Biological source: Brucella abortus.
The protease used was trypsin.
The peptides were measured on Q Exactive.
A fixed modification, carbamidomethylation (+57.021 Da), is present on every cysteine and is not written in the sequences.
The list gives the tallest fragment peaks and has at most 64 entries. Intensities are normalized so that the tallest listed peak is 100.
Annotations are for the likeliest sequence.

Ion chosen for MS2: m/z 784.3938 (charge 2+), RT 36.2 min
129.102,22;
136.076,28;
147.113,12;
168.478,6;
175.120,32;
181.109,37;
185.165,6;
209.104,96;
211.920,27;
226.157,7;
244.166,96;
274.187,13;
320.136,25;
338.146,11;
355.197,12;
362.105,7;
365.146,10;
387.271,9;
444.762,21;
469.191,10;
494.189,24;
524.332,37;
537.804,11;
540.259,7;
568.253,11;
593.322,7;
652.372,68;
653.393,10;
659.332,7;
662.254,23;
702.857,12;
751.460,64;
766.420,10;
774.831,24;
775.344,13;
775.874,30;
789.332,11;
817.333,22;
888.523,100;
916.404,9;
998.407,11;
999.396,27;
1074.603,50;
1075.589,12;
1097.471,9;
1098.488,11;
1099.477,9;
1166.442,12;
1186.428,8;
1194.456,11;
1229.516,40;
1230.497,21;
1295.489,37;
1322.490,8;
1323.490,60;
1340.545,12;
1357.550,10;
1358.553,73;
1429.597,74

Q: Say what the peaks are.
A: 175.120 y1; 274.187 y2; 387.271 y3; 524.332 y4; 751.460 y6; 888.523 y7; 444.762 y7²⁺; 1074.603 y8; 537.804 y8²⁺; 659.332 y10²⁺; 702.857 y11²⁺; 365.146 b3; 494.189 b4; 817.333 b6; 916.404 b7; 593.322 y9-H2O²⁺; 662.254 b5-H2O; 789.332 a6; 775.874 parent-NH3²⁺; 136.076 Imm-Y

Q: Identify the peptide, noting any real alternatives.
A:
1. YSNEWHVQHLVR (confidence 99%)